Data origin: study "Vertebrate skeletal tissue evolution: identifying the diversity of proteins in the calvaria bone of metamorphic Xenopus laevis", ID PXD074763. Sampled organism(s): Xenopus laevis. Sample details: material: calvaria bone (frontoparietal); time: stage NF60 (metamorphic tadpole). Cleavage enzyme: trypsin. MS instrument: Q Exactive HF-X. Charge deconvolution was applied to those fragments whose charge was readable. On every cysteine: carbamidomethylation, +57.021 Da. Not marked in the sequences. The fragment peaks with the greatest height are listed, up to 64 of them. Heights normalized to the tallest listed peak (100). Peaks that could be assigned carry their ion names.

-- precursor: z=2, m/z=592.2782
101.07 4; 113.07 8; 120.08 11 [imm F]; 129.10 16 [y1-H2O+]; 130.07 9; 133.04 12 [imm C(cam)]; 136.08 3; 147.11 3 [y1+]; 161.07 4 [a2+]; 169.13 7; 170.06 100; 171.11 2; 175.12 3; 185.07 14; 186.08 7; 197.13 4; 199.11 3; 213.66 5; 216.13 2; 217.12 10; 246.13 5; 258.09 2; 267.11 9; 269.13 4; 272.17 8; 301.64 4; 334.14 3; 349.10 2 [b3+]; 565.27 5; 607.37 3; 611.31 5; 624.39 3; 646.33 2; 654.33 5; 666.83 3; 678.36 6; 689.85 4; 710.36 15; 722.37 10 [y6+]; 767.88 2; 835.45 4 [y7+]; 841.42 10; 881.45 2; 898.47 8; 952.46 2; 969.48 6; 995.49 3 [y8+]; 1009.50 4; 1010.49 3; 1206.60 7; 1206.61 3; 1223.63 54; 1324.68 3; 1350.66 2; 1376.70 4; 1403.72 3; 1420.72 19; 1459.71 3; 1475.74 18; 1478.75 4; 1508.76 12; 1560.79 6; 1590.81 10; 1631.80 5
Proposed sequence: GMCLGEFLEK (probable, 90%)
Mods: only the fixed ones
Calculated monoisotopic mass: 1182.5413 Da
Error: +0.4 ppm
Intensity explained: 12%
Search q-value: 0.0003
Measured neutral mass: 1182.542 Da